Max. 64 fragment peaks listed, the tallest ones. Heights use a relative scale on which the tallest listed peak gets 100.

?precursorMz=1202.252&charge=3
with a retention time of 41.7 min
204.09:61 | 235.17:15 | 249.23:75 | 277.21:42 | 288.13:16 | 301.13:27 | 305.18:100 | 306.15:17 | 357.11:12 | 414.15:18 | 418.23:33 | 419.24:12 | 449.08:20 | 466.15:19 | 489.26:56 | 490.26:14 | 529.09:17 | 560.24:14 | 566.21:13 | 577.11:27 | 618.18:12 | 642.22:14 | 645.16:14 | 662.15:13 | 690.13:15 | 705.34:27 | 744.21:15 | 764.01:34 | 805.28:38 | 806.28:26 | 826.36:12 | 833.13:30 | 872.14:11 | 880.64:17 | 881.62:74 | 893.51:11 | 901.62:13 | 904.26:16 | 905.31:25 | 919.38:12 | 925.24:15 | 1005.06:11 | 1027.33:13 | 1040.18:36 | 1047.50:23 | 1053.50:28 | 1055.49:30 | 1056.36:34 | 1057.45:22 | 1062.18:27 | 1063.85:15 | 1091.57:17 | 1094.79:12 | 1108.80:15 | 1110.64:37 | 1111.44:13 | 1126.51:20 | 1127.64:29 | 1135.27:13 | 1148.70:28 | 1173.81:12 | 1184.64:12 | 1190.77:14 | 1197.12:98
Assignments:
| m/z | ion |
|---|---|
| 305.18 | y3 |
| 249.23 | a2 |
| 204.09 | y2 |
| 489.26 | y5 |
| 277.21 | b2 |
| 805.28 | b7 |
| 1040.18 | b19²⁺ |
| 764.01 | y14²⁺ |
| 418.23 | y4 |
| 1055.49 | b9 |
| 577.11 | b5 |
| 705.34 | y7 |
| 806.28 | b7 M+1 |
| 1126.51 | b10 |
| 449.08 | b4 |
| 288.13 | y3-NH3 |
| 1108.80 | b20²⁺ |
| 490.26 | y5 M+1 |
| 560.24 | b5-NH3 |
| 618.18 | y6 |
| 419.24 | y4 M+1 |
| 1005.06 | y18²⁺ |
Proposed peptide: YLGDQIDIHAGGQDLTFPHHENEIAQSEALTGK
How sure: 99%
Modified residues: none
Formula: C157H238N44O54
Matched intensity: 45%
Bond coverage: 15 of 32

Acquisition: The material is from Bacillus subtilis subsp. subtilis NCIB 3610 = ATCC 6051 = DSM 10. Enzymatic digestion was performed using trypsin. Ions fragmented via HCD. Fragment masses are of low resolution, good to about 0.5 m/z.